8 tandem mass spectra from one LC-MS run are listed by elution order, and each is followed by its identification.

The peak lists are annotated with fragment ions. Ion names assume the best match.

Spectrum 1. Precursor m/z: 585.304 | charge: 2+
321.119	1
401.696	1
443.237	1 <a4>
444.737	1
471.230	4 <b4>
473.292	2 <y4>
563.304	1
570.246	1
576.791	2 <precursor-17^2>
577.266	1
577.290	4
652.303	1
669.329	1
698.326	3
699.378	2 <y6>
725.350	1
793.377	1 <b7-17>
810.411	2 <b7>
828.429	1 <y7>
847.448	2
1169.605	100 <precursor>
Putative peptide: RANEPELQGR (good, 90%)
Chemical formula: C47H80N18O17; Share of listed intensity explained: 85%

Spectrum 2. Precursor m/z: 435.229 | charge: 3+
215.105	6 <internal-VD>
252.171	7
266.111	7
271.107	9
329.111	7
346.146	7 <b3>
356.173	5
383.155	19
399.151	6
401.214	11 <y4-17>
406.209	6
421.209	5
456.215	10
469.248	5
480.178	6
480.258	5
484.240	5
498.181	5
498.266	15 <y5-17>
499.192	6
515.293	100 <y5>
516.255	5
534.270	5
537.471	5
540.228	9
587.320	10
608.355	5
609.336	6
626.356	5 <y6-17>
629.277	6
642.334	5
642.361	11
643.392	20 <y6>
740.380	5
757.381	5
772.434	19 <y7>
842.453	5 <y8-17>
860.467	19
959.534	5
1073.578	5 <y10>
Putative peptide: MVDVSEKPATAR (good, 90%)
Chemical formula: C54H94N16O19S; Share of listed intensity explained: 47%

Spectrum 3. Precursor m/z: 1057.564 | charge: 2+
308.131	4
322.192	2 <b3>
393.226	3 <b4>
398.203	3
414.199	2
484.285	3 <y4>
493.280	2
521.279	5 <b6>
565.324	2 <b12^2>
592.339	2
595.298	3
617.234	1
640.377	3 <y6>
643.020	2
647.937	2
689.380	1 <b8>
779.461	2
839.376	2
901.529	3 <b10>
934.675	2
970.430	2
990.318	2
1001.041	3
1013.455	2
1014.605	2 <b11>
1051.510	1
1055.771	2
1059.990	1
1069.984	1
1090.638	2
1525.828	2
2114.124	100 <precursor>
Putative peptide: LAHAAGAPVLLDGC(cam)QGVVHTK (good, 90%)
Chemical formula: C92H152N28O27S; Share of listed intensity explained: 75%

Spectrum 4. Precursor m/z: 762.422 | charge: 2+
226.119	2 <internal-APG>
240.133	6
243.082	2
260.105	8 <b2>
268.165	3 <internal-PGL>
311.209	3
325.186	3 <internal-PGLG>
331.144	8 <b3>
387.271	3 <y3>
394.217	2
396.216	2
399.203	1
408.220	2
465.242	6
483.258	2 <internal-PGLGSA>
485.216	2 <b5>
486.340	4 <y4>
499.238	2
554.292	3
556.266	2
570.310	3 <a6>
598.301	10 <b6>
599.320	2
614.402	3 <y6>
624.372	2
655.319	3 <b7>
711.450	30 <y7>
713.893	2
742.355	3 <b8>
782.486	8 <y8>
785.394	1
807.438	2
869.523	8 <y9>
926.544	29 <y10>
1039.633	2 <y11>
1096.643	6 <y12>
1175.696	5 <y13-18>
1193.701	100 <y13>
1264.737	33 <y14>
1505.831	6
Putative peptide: VC(cam)APGLGSAPGAVVLR (firm, 99%)
Chemical formula: C66H114N20O19S; Share of listed intensity explained: 87%

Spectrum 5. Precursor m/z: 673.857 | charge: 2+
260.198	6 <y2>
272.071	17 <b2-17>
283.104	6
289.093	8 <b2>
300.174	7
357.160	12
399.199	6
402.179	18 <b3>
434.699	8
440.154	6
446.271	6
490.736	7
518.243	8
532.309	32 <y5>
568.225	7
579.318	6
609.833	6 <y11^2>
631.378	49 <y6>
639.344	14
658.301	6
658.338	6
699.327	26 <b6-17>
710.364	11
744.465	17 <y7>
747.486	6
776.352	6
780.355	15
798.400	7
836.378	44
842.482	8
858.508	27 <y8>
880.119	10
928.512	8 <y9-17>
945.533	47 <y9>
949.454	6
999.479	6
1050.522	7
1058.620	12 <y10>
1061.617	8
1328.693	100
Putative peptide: QC(cam)LSNLVSNALK (firm, 99%)
Chemical formula: C56H99N17O19S; Share of listed intensity explained: 45%

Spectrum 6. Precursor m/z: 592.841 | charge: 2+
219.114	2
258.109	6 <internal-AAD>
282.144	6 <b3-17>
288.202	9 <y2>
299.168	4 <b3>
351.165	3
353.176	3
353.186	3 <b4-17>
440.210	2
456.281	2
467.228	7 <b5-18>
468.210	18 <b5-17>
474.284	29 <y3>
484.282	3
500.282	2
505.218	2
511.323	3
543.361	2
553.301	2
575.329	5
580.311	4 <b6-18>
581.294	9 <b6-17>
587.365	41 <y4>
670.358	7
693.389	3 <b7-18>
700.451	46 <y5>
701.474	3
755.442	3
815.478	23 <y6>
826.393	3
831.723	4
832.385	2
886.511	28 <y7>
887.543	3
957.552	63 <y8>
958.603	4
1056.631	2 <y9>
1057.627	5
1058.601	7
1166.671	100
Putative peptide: QVAADLLWIR (firm, 99%)
Chemical formula: C55H89N15O14; Share of listed intensity explained: 64%

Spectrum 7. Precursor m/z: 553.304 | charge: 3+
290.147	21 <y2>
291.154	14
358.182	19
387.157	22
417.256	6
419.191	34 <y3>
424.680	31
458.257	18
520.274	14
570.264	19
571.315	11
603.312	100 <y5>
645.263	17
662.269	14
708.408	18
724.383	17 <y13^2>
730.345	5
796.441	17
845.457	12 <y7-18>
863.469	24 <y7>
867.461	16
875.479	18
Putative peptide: LPPYVPGAFIAIEDR (good, 90%)
Chemical formula: C79H120N18O21; Share of listed intensity explained: 45%

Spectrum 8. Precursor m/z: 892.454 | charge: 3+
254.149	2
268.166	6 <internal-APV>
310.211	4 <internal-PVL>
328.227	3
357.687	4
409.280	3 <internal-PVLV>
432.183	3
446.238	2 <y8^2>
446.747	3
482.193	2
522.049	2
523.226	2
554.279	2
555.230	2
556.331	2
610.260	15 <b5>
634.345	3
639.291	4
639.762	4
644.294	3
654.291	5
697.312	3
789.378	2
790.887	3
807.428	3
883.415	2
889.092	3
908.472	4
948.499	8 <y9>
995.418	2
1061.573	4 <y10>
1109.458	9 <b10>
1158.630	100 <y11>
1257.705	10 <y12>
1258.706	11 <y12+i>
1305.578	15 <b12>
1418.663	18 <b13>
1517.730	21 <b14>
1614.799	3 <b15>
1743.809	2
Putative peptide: NFQGYTDDPAPVLVPIGPSSIGQFR (good, 90%)
Chemical formula: C122H183N31O37; Share of listed intensity explained: 76%

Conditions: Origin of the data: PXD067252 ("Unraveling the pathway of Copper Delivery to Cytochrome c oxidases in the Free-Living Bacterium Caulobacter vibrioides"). The biological source of the sample is Caulobacter vibrioides NA1000. Conditions of this sample: strain: NA1000; material: whole cells. Digestion was done with trypsin. Data acquired on timsTOF Pro.